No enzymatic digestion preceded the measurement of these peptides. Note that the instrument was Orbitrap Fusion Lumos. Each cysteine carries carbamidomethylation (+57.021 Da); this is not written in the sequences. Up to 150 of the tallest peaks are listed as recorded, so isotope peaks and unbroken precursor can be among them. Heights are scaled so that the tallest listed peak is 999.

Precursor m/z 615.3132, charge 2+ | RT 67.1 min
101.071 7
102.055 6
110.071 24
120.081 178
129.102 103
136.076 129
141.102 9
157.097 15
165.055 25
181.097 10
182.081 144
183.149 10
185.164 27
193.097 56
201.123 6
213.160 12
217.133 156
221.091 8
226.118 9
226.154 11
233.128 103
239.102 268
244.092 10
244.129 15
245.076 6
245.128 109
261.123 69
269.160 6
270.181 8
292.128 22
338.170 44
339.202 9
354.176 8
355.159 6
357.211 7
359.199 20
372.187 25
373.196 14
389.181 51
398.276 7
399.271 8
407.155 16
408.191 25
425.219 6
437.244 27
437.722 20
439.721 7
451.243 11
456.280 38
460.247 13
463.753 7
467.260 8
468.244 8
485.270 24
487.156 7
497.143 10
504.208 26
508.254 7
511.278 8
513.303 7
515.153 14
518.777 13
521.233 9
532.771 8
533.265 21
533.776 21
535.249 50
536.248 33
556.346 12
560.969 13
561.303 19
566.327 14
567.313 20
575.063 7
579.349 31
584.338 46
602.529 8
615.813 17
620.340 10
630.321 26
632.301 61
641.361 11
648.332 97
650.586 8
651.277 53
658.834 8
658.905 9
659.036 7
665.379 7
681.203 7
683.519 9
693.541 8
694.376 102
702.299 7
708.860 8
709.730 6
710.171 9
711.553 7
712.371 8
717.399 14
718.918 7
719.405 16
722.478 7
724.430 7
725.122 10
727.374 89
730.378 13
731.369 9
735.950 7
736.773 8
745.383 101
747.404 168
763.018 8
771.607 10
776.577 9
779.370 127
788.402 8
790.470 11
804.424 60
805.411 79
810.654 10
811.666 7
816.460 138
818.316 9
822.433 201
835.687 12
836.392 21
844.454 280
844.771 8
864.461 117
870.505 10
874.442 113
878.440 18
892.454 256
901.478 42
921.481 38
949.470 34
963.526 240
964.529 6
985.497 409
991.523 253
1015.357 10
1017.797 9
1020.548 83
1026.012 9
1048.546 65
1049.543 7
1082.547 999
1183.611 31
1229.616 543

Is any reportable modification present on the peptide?
The answer is no.

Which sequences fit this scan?
FPYQDKLVGY
Posterior probability: 0.99

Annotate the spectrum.
  101.071 immonium Q
  120.081 immonium F
  129.102 internal VG-CO
  136.076 immonium Y
  157.097 internal VG
  182.081 y1
  185.164 internal LV-CO
  213.160 internal LV
  217.133 a2
  221.091 y2-H2O
  233.128 internal PY-CO
  239.102 y2
  244.092 internal QD
  244.129 internal DK
  245.128 b2
  261.123 internal PY
  270.181 internal LVG
  292.128 internal YQ
  338.170 y3
  357.211 internal DKL
  372.187 internal QDK
  389.181 internal PYQ
  398.276 internal KLVG
  407.155 internal YQD
  408.191 b3
  437.722 b7-H2O++
  456.280 internal DKLV
  485.270 internal QDKL
  504.208 internal PYQD
  532.771 y9-H2O++
  533.265 y9-NH3++
  535.249 internal YQDK
  536.248 internal YQDK isotope
  579.349 y5
  632.301 internal PYQDK
  651.277 b5
  694.376 y6
  745.383 internal PYQDKL
  779.370 b6
  804.424 y7-H2O
  805.411 y7-NH3
  822.433 y7
  864.461 a7
  874.442 b7-H2O
  892.454 b7
  963.526 a8
  964.529 a8 isotope
  985.497 y8
  991.523 b8
  1020.548 a9
  1048.546 b9
  1049.543 b9 isotope
  1082.547 y9
  1229.616 p